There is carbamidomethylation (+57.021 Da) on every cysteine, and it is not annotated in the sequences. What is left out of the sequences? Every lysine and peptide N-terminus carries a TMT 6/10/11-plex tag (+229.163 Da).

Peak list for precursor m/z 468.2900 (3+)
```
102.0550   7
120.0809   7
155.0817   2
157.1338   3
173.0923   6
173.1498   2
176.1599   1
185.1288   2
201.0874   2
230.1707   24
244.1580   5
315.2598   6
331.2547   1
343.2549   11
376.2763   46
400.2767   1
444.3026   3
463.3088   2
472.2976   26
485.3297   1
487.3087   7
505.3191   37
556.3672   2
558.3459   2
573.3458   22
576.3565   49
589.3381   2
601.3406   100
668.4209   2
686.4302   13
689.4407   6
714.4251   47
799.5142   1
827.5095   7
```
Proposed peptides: {"IEELLAEK": "almost certain, 99%"}
Elemental formula: C58[13C]8H113N11[15N]2O19
Monoisotopic mass: 1401.8485 Da
Mass error: -0.2 ppm
Intensity explained: 95%
Bond coverage: 7 of 7
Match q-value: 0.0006
From protein: NEDD8-activating enzyme E1 catalytic subunit (UBA3, Q8TBC4)
Position in protein: 14-21
Neutral mass: 1401.848 Da
Peak identities: y1 376.28, y2 505.32, y3 576.36, y4 689.44, b1 343.25, b2 472.30, b3 601.34, b4 714.43, b5 827.51, y2-H2O 487.31, y2-H2O²⁺ 244.16, y3-H2O 558.35, a1 315.26, a2 444.30, a3 573.35, a4 686.43, a5 799.51, int. LA-CO 157.13, int. AE-CO 173.09, int. LA 185.13, int. AE 201.09, immonium E 102.06, tag ion 230.17

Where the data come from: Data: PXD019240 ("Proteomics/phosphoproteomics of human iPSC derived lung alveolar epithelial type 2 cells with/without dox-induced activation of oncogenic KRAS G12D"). The sample was obtained from Homo sapiens. Sample conditions: strain: iPSC line with NKX2-1 GFP and SFTPC tdTomato reporters; material: iPSC-derived alveolar epithelial type 2 cells; genotype: doxycycline-inducible KRAS G12D in AAVS1; extract: whole proteome; tmt mix: doxycycline vs vehicle. The digestion used trypsin. Instrument = Q Exactive HF-X. Where isotope peaks gave a fragment's charge, it was converted to its singly charged m/z.